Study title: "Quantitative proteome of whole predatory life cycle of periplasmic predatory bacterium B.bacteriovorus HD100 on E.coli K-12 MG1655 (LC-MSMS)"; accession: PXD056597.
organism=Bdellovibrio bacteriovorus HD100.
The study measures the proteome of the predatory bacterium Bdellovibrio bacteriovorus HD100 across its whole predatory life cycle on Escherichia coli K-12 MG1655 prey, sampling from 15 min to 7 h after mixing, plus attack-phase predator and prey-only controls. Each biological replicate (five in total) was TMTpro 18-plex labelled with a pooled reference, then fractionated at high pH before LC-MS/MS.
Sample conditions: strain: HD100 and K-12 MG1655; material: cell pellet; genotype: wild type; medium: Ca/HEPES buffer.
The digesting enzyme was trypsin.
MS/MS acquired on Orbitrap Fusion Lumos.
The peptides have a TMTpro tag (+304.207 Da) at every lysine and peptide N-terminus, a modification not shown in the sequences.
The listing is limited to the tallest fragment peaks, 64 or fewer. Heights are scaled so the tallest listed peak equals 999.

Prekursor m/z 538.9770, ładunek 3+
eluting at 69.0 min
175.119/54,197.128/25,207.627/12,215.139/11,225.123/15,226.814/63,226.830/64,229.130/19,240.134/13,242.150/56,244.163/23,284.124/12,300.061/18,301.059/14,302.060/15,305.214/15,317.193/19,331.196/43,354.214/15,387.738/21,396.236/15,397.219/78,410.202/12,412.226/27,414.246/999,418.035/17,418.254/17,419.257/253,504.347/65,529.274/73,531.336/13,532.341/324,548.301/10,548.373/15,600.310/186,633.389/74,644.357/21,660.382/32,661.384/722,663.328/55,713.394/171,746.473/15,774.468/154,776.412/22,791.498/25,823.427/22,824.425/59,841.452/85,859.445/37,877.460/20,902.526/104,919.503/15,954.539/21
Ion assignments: 175.119: y1, 207.627: y4++, 229.130: y2-NH3, 240.134: int. PAA, 242.150: int. LQ, 284.124: int. ADP, 305.214: intact tag, 317.193: y3, 396.236: y4-H2O, 397.219: y4-NH3, 412.226: y8-H2O++, 414.246: y4, 419.257: b1, 504.347: a2, 529.274: y5, 532.341: b2, 600.310: y6, 633.389: a3, 644.357: b3-NH3, 661.384: b3, 713.394: y7, 746.473: a4, 774.468: b4, 824.425: y8-NH3, 841.452: y8, 902.526: b5, 954.539: y9
Candidates, best first:
  NLELQLADPAAR [99%]
Mods: only the fixed ones
Elemental formula: C64[13C]7H120N18[15N]2O22
Calculated mass: 1613.9062 Da
Error: +1.9 ppm
Bonds covered: 10 of 11
Source protein: Cys/Met metabolism lyase (PLP-dependent) (Bd1386, Q6MN74)
Order not fixed by the main ion series: none